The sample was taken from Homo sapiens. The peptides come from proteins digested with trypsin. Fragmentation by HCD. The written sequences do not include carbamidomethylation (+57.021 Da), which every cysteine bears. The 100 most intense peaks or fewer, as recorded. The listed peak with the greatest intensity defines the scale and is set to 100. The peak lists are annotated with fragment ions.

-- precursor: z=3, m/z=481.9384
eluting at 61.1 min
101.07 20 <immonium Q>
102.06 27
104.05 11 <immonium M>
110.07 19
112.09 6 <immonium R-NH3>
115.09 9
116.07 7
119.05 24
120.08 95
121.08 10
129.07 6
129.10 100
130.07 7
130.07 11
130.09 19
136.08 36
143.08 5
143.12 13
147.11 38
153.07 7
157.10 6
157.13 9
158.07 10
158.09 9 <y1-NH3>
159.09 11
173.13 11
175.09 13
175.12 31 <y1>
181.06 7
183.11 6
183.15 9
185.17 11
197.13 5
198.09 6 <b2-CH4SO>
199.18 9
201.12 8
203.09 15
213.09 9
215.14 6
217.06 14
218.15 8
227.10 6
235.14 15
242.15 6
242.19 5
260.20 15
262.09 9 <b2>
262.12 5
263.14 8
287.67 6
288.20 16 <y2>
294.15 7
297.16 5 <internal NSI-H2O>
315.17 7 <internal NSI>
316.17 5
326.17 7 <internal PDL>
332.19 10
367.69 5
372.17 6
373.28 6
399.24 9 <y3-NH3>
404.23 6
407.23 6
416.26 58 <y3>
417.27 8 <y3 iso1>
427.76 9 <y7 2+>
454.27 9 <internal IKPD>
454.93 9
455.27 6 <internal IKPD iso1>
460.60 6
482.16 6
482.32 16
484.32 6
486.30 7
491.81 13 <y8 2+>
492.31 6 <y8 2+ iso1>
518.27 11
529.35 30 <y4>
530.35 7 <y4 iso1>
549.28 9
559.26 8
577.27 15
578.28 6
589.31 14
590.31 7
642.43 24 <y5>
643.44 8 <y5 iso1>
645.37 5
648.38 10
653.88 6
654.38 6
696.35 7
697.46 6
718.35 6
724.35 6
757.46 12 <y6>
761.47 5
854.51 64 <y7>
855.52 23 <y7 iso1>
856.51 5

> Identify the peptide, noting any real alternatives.
M(+15.99)NSIKPDLIQLR
Confidence: 0.99
Could also be: nothing close

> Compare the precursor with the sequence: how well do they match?
The calculated value is m/z 481.9378, and the resulting error is +1.3 ppm.

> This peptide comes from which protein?
Phosphatidylinositol 3-kinase regulatory subunit gamma (PIK3R3, Q92569), residues 295 to 306; number of other genes with the same peptide: 1.

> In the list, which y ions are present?
y1, y2, y3, y4, y5, y6, y7 and y8.

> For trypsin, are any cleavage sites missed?
None.